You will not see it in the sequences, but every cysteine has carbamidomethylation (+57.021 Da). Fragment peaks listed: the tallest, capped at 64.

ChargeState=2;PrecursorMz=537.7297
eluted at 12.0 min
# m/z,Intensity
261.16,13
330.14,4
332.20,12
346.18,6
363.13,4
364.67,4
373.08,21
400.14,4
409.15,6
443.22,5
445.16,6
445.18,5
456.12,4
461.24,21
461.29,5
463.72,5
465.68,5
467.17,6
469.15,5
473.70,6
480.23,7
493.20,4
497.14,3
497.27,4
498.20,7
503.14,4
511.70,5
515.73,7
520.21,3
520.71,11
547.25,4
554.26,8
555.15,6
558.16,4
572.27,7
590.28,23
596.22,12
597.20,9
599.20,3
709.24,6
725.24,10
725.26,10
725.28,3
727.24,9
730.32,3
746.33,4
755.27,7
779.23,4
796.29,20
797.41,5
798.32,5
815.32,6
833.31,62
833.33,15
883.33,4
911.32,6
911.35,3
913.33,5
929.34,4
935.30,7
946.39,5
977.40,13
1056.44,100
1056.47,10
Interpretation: QIY[Phospho]EEANK (confidence 0.99)
Modifications: phosphorylation on Y3; Molecular formula: C43H68N11O19P; Monoisotopic mass: 1073.4431 Da; Share of listed intensity explained: 36%; Bonds covered: 6 of 7; Precursor neutral mass: 1073.445 Da
Interpreted peaks: y6 833.31 | y5 590.28 | y4 461.24 | b6-H2O 796.29 | y2 261.16 | b4-H2O 596.22 | y3 332.20 | b5-H2O 725.26 | b4-NH3 597.20 | y5-H2O 572.27 | b7-NH3 911.32 | b3-H2O 467.17 | y7²⁺ 473.70 | y7 946.39 | y4-H2O 443.22

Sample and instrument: Source species: Homo sapiens. Sample conditions: strain: HEK293T; material: cell lysate; extract: TiO2 phosphopeptide enrichment. Protease for the digest: trypsin.